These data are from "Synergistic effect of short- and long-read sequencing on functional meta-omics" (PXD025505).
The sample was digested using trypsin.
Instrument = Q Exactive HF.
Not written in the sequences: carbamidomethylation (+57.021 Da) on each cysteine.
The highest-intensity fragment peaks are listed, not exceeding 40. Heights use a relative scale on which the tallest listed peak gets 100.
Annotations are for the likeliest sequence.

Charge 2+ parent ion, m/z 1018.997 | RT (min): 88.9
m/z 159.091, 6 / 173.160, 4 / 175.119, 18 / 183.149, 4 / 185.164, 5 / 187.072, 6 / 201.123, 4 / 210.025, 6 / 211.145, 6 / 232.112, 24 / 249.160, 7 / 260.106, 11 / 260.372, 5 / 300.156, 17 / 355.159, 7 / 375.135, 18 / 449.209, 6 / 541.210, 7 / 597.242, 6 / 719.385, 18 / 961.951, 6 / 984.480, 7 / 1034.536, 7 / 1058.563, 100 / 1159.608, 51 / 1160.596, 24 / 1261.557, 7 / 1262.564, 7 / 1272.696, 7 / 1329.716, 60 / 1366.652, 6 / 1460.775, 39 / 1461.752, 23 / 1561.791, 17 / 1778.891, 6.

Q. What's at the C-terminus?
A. Arginine (R)

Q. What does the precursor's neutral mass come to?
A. The expression (m/z − 1.00728) × 2 evaluates to 2035.979 Da.

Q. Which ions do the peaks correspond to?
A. y10 (1058.563), y13 (1329.716), y11 (1159.608), a2 (232.112), b3 (375.135), y1 (175.119), y7 (719.385), y15 (1561.791), int(LEG) (300.156), b2 (260.106), y12 (1272.696), int(EG) (187.072), int(PL) (211.145), int(PL-CO) (183.149)

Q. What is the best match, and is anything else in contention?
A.
- CVDTTMGLTPLEGVVMGTR [0.99]

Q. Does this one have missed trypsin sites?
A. No.

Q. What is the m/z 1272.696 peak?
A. The m/z 1272.696 peak is y12, meaning the last 12 residues (LTPLEGVVMGTR), charge 1+.